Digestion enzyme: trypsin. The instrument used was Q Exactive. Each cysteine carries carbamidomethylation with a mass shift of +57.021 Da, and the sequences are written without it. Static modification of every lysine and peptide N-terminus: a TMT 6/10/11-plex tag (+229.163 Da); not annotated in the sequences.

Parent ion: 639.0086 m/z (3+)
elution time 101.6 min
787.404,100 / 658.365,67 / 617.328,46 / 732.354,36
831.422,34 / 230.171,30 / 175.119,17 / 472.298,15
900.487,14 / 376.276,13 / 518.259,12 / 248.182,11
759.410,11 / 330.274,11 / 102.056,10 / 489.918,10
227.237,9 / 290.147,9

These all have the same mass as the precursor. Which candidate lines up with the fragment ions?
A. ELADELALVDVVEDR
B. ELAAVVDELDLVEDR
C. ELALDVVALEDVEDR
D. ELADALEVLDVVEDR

Which one? A, ELADELALVDVVEDR. Count of matched b and y ions: 10 for A, 4 for B, 4 for C and 7 for D.

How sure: almost certain, 99%
Peak assignments:
| m/z | ion |
|---|---|
| 102.056 | immonium E |
| 175.119 | y1+ |
| 230.171 | tag ion |
| 290.147 | y2+ |
| 472.298 | b2+ |
| 518.259 | y4+ |
| 617.328 | y5+ |
| 658.365 | b4+ |
| 732.354 | y6+ |
| 759.410 | a5+ |
| 787.404 | b5+ |
| 831.422 | y7+ |
| 900.487 | b6+ |